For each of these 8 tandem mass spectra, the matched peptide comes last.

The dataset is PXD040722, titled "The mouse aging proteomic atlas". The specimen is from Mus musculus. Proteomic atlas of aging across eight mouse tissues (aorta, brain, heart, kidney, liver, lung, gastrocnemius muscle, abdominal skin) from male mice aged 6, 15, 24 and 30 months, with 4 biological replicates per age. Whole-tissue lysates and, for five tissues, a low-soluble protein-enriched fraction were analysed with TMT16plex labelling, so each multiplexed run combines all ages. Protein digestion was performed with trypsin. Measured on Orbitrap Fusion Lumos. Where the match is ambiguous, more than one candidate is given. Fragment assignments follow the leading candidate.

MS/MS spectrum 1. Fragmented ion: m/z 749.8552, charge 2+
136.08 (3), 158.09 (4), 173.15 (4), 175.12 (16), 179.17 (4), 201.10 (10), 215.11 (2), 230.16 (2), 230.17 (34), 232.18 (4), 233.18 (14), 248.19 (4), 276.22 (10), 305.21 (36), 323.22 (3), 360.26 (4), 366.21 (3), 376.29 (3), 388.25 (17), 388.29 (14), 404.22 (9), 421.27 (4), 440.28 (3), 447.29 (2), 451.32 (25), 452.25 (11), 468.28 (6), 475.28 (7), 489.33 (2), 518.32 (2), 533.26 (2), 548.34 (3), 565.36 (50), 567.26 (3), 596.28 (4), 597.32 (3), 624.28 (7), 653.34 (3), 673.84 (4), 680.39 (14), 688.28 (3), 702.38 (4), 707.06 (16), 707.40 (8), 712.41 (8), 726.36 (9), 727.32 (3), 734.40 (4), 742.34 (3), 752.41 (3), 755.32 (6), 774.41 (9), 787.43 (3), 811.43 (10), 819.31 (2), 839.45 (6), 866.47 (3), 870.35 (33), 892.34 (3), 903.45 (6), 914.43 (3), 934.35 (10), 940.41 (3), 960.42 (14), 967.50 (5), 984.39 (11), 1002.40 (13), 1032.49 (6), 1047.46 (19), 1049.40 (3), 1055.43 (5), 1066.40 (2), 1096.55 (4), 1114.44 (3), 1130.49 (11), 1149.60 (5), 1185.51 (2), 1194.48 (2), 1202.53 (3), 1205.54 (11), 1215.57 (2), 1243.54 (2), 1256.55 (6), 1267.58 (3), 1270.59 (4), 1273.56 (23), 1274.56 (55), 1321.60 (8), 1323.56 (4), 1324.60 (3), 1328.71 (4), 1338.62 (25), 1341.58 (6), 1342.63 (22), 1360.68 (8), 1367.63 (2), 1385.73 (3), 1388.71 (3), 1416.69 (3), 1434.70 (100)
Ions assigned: y1 at 451.32; y2 at 565.36; y3 at 680.39; y4 at 811.43; y5 at 960.42; y6 at 1047.46; b1 at 452.25; b3 at 688.28; b4 at 819.31; b5 at 934.35; y2-NH3 at 548.34; b2-CH4SO at 475.28; b3-CH4SO at 624.28; b4-CH4SO at 755.32; b5-CH4SO at 870.35; b6-CH4SO at 984.39; intact tag at 305.21
Candidate: [+304.2071]-M[+15.9949]SC[+45.9877]MDNK[+304.2071]
P(correct): 0.90

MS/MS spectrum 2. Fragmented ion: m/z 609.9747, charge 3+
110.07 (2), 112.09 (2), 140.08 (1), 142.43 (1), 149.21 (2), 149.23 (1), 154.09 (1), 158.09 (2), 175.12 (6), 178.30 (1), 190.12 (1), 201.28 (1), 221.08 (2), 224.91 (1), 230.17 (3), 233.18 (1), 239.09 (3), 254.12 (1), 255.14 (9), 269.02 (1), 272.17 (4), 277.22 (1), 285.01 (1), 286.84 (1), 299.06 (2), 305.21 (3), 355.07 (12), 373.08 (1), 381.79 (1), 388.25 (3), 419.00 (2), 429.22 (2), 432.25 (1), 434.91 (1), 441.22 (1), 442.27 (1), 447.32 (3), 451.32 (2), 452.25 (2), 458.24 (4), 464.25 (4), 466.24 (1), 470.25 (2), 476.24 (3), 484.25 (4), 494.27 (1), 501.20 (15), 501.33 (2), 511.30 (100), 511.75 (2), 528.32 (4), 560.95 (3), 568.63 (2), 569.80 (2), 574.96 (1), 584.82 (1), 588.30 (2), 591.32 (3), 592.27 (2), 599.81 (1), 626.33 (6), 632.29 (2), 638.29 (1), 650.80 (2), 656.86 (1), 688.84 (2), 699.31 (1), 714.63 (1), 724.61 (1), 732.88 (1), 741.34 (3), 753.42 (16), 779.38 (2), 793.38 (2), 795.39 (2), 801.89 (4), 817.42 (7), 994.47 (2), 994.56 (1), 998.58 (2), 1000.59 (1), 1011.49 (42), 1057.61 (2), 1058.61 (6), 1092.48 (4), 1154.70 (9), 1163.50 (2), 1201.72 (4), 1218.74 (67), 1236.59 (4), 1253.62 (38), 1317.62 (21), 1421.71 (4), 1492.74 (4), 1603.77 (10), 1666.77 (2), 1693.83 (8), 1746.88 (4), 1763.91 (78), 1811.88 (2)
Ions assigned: y1 at 175.12; y2 at 272.17; y5 at 511.30; y6 at 626.33; y7 at 741.34; y9 at 1011.49; y11 2+ at 632.29; y12 2+ at 688.84; b1 at 452.25; b4 at 817.42; b5 2+ at 466.24; b8 at 1317.62; y1-NH3 at 158.09; y2-NH3 at 255.14; y5-NH3 at 494.27; y9-NH3 at 994.47; b2-CH4SO at 501.33; b4-CH4SO at 753.42; b8-CH4SO at 1253.62; b8-NH3 2+ at 650.80; b10-CH4SO at 1421.71; b11-CH4SO at 1492.74; internal-DNRD at 501.20; H immonium at 110.07; R-NH3 immonium at 112.09; intact tag at 305.21
Candidate: [TMTpro]-M[Oxidation]LHDNRDDPAAPR
P(correct): 0.99

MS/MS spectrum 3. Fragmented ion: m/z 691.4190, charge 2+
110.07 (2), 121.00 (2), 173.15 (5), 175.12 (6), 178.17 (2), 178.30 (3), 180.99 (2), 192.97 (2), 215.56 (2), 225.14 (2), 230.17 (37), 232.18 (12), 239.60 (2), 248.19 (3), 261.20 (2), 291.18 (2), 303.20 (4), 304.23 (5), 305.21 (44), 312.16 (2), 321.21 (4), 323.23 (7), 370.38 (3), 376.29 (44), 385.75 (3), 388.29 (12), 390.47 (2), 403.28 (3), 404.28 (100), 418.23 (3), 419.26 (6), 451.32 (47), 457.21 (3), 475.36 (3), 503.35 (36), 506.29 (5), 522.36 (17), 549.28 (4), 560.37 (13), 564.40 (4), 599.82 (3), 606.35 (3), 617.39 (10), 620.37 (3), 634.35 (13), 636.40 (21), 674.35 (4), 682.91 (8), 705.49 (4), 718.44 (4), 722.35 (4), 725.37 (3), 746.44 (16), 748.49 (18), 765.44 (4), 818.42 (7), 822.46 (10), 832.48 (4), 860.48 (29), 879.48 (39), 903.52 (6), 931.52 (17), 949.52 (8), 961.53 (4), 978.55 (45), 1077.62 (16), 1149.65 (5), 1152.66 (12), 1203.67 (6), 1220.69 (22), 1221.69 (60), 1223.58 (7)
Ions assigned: y1 at 451.32; y2 at 522.36; y3 at 636.40; y4 at 765.44; y5 at 822.46; y6 at 879.48; y7 at 978.55; b1 at 404.28; b2 at 503.35; b3 at 560.37; b4 at 617.39; b5 at 746.44; b6 at 860.48; b7 at 931.52; y7-NH3 at 961.53; a1 at 376.29; a2 at 475.36; a5 at 718.44; a6 at 832.48; a7 at 903.52; precursor-NH3 2+ at 682.91; intact tag at 305.21
Candidate: [TMTpro]-VVGGENAK[TMTpro]
P(correct): 0.90

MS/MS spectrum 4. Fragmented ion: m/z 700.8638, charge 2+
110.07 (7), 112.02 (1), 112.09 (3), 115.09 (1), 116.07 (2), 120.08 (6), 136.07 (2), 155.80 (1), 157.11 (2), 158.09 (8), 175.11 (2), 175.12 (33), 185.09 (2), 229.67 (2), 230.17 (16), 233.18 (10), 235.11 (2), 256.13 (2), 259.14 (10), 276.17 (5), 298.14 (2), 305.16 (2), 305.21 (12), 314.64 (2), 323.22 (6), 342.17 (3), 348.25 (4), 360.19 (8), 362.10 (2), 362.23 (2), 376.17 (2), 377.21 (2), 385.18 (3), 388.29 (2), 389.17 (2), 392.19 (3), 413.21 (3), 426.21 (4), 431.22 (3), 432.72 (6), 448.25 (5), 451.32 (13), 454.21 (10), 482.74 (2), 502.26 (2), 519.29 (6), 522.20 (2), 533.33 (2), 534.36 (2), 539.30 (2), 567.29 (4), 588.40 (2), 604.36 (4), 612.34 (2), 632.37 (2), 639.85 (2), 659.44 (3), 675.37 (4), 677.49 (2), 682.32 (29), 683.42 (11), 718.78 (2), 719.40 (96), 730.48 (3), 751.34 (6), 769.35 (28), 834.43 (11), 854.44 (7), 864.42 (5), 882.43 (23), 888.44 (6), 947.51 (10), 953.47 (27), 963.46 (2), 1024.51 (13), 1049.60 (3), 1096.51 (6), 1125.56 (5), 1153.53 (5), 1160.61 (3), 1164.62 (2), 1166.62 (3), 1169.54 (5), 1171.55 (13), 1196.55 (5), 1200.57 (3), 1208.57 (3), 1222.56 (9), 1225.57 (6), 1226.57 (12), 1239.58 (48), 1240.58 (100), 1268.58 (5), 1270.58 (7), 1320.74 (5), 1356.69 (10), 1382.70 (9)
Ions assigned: y1 at 175.12; y2 at 276.17; y3 at 377.21; y4 at 448.25; y5 at 519.29; y6 at 632.37; y7 at 719.40; y8 at 834.43; y9 at 947.51; b1 at 454.21; b2 at 567.29; b3 at 682.32; b4 at 769.35; b5 at 882.43; b6 at 953.47; b7 at 1024.51; b8 at 1125.56; y1-H2O at 157.11; y1-NH3 at 158.09; y2-NH3 at 259.14; y3-NH3 at 360.19; y4-NH3 at 431.22; y5-NH3 at 502.26; b4-H2O at 751.34; b5-H2O at 864.42; a1 at 426.21; a2 at 539.30; a5 at 854.44; R-NH3 immonium at 112.09; intact tag at 305.21
Candidate: [+304.2071]-C[+45.9877]LDSIAATTR
P(correct): 0.90

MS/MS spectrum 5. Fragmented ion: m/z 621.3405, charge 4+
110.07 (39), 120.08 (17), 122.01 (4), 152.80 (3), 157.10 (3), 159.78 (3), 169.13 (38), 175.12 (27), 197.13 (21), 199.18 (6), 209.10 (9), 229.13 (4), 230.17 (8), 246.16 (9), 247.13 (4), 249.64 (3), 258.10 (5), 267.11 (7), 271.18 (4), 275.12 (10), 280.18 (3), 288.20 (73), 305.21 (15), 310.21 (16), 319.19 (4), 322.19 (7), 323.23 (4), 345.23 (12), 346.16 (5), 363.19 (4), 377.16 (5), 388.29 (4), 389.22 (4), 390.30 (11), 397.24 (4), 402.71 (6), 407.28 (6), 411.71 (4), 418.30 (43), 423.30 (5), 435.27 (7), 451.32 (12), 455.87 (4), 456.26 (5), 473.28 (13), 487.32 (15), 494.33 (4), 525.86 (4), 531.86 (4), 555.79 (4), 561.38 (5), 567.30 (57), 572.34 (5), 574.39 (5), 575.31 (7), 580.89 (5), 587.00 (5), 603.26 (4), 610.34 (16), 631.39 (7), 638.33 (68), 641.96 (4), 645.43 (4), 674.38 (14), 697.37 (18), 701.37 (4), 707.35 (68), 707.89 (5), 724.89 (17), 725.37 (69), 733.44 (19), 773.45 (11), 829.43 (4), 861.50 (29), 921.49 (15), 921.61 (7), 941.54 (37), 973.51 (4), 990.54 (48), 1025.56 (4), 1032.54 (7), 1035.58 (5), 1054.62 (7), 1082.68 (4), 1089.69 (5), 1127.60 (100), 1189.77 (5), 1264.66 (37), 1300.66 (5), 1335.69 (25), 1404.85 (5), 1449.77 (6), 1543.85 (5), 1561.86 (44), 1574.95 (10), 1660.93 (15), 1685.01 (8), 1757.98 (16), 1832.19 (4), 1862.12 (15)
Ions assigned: y1 at 175.12; y2 at 246.16; y3 at 345.23; y4 at 473.28; y6 at 733.44; y7 at 861.50; y8 at 990.54; y9 at 1127.60; y10 at 1264.66; y11 at 1335.69; y12 2+ at 724.89; y13 at 1561.86; y14 at 1660.93; y15 at 1757.98; b1 at 418.30; b2 at 567.30; b3 at 638.33; b4 at 725.37; b6 at 921.49; y2-NH3 at 229.13; y4-NH3 at 456.26; y8-NH3 at 973.51; y9-NH3 2+ at 555.79; y13-H2O at 1543.85; b4-H2O at 707.35; a1 at 390.30; a3 at 610.34; a4 at 697.37; internal-PV-CO at 169.13; internal-PV at 197.13; internal-AH at 209.10; internal-HH-CO at 247.13; internal-HE at 267.11; internal-HH at 275.12; internal-PVL at 310.21; internal-LAH at 322.19; internal-AHH at 346.16; internal-QLF at 389.22; internal-SPVL at 397.24; internal-PVLL at 423.30; internal-LLAH at 435.27; internal-PVLLA at 494.33; internal-PVLLAH at 631.39; H immonium at 110.07; F immonium at 120.08; intact tag at 305.21
Candidate: [+304.2071]-LC[+45.9877]ASPVLLAHHEQLFQVAR
P(correct): 0.90

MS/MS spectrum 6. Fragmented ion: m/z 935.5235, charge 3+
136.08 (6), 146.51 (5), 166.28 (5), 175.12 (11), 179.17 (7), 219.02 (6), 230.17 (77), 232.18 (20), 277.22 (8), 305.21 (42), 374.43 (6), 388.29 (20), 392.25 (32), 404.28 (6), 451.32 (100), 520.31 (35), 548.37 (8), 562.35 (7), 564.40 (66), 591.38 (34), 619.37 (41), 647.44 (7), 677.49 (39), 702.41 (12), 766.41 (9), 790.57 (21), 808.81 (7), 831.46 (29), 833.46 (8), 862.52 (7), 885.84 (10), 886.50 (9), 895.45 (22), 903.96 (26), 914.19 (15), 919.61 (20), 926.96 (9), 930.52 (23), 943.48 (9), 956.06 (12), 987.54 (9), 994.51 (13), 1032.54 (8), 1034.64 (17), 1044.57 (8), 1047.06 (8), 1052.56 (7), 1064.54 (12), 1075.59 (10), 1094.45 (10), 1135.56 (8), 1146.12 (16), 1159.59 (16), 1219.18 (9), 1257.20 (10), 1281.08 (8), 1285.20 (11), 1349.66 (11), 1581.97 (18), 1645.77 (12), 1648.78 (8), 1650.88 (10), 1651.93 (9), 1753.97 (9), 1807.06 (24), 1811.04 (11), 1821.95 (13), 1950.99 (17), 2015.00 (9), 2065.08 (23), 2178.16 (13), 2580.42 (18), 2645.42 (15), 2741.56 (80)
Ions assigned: y1 at 451.32; y2 at 564.40; y3 at 677.49; y4 at 790.57; y5 at 919.61; y6 at 1034.64; y8 at 1581.97; y11 at 1811.04; b1 at 392.25; b2 at 520.31; b3 at 619.37; b4 at 766.41; b5 at 895.45; b6 at 994.51; b12 2+ at 943.48; b13 at 2015.00; b14 2+ at 1064.54; b4-CH4SO at 702.41; b5-CH4SO at 831.46; b6-CH4SO at 930.52; b7-CH4SO at 987.54; b8-CH4SO at 1044.57; b9-CH4SO at 1159.59; b12-CH4SO at 1821.95; b13-CH4SO at 1950.99; a3 at 591.38; precursor-CH4SO 3+ at 914.19; intact tag at 305.21
Candidate: [TMTpro]-SQVM[Oxidation]EVGGDK[TMTpro]DDEIILK[TMTpro]
P(correct): 0.99

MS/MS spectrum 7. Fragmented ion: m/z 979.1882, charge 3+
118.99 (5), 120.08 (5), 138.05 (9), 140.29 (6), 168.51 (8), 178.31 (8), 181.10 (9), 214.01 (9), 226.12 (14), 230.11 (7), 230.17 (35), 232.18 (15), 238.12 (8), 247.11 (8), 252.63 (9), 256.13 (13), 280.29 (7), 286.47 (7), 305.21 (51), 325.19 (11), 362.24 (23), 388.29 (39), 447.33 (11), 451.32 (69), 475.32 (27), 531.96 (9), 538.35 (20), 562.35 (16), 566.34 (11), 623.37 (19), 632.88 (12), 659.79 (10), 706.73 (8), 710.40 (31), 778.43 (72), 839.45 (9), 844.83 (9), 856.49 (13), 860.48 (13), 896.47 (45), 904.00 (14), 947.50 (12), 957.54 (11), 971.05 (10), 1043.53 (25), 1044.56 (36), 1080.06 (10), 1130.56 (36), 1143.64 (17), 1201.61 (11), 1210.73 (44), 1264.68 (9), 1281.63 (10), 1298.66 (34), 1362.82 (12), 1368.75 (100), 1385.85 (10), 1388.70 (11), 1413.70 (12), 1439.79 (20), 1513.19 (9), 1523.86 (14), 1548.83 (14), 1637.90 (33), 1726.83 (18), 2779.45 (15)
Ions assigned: y1 at 451.32; y2 at 566.34; y3 at 623.37; y4 at 710.40; y5 at 839.45; y6 at 896.47; y7 at 1043.53; y8 at 1130.56; y9 at 1201.61; y10 at 1298.66; b1 at 362.24; b2 at 475.32; b3 at 562.35; b5 at 778.43; b6 at 1210.73; b9 at 1523.86; b10 at 1637.90; y10-NH3 at 1281.63; a2 at 447.33; internal-PAS-H2O at 238.12; internal-PAS at 256.13; F immonium at 120.08; intact tag at 305.21
Candidate: [TMTpro]-GISTDK[TMTpro]PSENPASFGESGDK[TMTpro]
P(correct): 0.99

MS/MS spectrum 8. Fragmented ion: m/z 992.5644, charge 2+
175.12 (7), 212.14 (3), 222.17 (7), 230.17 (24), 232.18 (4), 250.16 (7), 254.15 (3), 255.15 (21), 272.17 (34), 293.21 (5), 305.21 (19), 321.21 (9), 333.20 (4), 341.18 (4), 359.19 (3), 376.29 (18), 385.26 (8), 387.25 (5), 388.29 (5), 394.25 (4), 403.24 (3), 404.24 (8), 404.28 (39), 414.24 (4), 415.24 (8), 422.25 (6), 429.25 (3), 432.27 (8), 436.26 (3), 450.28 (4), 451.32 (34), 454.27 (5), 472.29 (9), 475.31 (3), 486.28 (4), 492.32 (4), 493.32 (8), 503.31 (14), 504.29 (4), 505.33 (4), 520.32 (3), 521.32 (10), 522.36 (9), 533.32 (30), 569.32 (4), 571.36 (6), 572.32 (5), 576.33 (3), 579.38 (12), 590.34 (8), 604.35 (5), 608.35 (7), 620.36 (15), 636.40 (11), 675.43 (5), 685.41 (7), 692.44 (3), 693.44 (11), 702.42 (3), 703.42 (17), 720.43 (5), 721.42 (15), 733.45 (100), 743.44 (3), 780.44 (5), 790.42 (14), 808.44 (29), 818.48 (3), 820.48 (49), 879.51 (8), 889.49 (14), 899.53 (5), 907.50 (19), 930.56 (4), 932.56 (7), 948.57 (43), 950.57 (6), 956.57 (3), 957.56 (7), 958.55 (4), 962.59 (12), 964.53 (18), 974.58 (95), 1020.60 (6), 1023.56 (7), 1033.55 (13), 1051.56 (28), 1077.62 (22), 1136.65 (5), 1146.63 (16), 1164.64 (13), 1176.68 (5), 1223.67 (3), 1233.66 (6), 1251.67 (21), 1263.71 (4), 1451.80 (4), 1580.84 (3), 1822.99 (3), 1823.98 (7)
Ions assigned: y1 at 451.32; y2 at 522.36; y3 at 579.38; y4 at 636.40; y5 at 733.45; y6 at 820.48; y8 at 1020.60; y9 at 1077.62; y10 at 1176.68; y11 at 1263.71; y13 at 1451.80; y14 at 1580.84; b1 at 404.28; b2 at 533.32; b3 at 620.36; b5 at 808.44; b6 at 907.50; b7 at 964.53; b8 at 1051.56; b9 at 1164.64; b10 at 1251.67; b5-H2O at 790.42; b6-H2O at 889.49; b8-H2O at 1033.55; b9-H2O at 1146.63; b10-H2O at 1233.66; a1 at 376.29; a2 at 505.33; a5 at 780.44; a6 at 879.51; a8 at 1023.56; a9 at 1136.65; intact tag at 305.21
Candidate: [TMTpro]-VESTSVGSISPGGAK[TMTpro]
P(correct): 0.99